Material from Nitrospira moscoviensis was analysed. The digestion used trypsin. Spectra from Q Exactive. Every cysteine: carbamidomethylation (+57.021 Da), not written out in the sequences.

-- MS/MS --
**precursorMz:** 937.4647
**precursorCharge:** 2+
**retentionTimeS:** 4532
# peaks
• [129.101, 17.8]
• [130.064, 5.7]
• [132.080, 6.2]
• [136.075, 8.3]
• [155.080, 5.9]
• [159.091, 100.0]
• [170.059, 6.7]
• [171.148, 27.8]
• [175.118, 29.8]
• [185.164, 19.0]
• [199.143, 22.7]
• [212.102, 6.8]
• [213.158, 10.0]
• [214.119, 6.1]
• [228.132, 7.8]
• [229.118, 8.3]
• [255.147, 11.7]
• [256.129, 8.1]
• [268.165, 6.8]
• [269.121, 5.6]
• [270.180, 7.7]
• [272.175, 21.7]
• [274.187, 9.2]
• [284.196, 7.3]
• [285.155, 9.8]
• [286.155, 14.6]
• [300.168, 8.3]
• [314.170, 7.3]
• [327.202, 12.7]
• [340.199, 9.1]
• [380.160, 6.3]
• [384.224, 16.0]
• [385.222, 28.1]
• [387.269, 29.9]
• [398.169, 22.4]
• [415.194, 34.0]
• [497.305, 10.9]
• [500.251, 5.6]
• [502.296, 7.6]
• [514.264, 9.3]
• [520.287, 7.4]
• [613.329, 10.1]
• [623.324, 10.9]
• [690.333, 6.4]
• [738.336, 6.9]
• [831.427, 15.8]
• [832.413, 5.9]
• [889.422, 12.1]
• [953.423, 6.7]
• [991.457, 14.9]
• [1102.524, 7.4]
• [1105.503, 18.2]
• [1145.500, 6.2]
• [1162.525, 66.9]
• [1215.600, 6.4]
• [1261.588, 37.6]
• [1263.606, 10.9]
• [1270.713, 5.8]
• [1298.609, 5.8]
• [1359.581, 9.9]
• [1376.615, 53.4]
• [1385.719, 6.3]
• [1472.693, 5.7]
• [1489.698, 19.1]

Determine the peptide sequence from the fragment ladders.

For the precursor at m/z 937.4647 in charge state 2+, the neutral mass is 1872.915 Da.

From a start of water plus a proton (19.018), the y ions read from the C-terminal end:
y1 175.118: +156.100 = R
y2 274.187: +99.069 = V
y3 387.269: +113.082 = L/I
y4 502.296: +115.027 = D
y? 831.427: +329.131 = a gap, not read here
y? 991.457: +160.030 = C(+57.02)
y? 1105.503: +114.046 = N
y? 1162.525: +57.022 = G
y? 1261.588: +99.063 = V
y? 1376.615: +115.027 = D
y? 1489.698: +113.083 = L/I
Between the last y ion and the whole peptide (MH+): 384.22 = a gap, not read here

b ladder from the N-terminus, baseline proton = 1.007:
b2 199.143: +198.136 = tentatively V + V
b3 385.222: +186.079 = W
b5 613.329: +228.107 = a gap, perhaps D + L/I, or E + V, or M + P

Result: <gap 198.136>WLDVGNC<gap 329.131>DLVR, incomplete where a mass is shown. Each L may be isoleucine.

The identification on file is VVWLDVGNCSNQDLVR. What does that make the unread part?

198.136 Da is VV, whose residues add up to 198.137.
329.131 Da is SNQ, whose residues add up to 329.134.
Calculated mass 1872.915 Da; observed 1872.915 Da.

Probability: 0.99
Identified fragments: 159.09 -> Imm-W, 171.15 -> a2, 175.12 -> y1, 199.14 -> b2, 229.12 -> internal LD, 272.18 -> internal WL-28, 274.19 -> y2, 286.16 -> internal VW, 300.17 -> internal WL, 385.22 -> b3, 387.27 -> y3, 415.19 -> internal WLD, 502.30 -> y4, 514.26 -> internal VWLD, 613.33 -> b5, 831.43 -> y7, 991.46 -> y8, 1105.50 -> y9, 1145.50 -> y10-17, 1162.53 -> y10, 1261.59 -> y11, 1359.58 -> y12-17, 1376.62 -> y12, 1489.70 -> y13
Likely co-fragmented peptide: IVGGVAVINVGAATETEM(ox)K [z=2] - 213.16 -> b2, 270.18 -> b3, 327.20 -> b4, 497.31 -> b6, 953.42 -> y9